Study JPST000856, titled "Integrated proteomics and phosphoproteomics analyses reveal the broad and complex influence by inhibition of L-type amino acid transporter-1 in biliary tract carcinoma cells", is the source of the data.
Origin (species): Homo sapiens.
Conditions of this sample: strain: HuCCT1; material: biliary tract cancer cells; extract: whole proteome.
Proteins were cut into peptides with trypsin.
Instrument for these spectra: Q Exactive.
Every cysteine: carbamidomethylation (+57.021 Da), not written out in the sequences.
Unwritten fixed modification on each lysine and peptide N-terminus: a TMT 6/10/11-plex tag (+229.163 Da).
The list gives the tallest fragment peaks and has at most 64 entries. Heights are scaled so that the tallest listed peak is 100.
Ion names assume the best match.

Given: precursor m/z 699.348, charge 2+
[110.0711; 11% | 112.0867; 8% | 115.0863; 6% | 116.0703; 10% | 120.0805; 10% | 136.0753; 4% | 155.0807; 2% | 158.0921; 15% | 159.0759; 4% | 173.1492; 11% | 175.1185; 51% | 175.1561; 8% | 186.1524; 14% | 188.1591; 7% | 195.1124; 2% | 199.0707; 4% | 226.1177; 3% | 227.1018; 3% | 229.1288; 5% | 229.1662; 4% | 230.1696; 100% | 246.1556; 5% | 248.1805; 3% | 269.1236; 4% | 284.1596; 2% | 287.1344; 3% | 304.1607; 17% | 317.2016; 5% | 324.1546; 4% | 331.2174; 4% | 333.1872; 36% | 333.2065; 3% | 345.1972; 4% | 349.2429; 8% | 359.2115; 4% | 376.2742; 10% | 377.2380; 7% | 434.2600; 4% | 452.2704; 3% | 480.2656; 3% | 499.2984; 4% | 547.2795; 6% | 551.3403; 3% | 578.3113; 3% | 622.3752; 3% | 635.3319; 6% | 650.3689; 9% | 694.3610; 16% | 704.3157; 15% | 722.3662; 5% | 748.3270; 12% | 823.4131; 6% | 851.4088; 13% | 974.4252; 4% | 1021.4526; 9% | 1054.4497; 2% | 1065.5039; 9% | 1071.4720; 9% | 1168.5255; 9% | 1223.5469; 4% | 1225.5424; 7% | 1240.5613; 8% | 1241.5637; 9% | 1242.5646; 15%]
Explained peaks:
ion	m/z
y1 +R	175.1185
y2 +A	246.1556
y3 +S	333.1872
y5 +VD	547.2795
y11	1021.4526
b1 +F	377.2380
b2 +G	434.2600
b4 +GS	578.3113
b5 +G	635.3319
b6 +S	722.3662
b7 +Q[Deamidated]	851.4088
b9 +VD	1065.5039
y1-NH3	158.0921
y2-NH3	229.1288
a1	349.2429
a7	823.4131
Imm-R-NH3	112.0867
Imm-F	120.0805
intact tag	230.1696
Rank 1: FGGSGSQ[Deamidated]VDSAR (confidence 0.99)
Mods: deamidation on Q7 | Monoisotopic mass: 1396.6786 Da | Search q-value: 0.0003 | Source protein: 26S proteasome non-ATPase regulatory subunit 2 (PSMD2, Q13200)